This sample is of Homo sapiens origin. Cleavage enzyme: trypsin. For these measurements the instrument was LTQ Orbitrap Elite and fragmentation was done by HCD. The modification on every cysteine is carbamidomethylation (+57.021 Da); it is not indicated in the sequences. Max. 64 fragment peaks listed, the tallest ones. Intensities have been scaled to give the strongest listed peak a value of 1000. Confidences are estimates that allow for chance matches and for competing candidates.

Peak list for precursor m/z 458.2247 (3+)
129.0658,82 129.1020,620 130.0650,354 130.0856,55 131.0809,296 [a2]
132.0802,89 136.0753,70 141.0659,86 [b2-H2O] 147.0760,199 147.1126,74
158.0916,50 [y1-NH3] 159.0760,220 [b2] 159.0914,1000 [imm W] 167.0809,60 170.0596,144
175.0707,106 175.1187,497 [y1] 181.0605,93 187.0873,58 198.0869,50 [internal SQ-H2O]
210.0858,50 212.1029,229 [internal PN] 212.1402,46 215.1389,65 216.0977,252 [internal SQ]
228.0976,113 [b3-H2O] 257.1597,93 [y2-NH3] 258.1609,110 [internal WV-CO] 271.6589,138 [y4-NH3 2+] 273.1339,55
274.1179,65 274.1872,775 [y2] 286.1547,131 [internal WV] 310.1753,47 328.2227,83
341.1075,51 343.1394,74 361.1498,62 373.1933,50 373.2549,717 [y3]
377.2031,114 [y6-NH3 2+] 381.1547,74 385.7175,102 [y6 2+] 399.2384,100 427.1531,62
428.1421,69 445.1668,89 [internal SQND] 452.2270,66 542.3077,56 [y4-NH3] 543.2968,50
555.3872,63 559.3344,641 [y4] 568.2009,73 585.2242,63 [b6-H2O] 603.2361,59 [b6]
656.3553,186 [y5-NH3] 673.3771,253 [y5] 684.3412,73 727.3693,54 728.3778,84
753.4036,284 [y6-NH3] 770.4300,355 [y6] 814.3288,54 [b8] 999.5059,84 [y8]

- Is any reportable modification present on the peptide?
  No, nothing to report.

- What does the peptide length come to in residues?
  Residues: 12.

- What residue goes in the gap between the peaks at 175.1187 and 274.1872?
  The peaks are 99.0685 apart, matching valine (V) with residue mass 99.0684.

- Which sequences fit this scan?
  GTSQNDPNWVVR
Posterior probability: 0.99

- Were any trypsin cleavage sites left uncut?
  Missed sites: 0.

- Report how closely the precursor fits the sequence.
  The expected m/z is 458.2250, making the error -0.6 ppm.

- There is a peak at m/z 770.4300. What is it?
  m/z 770.4300 corresponds to y6, i.e. the last 6 residues (PNWVVR), charge 1+.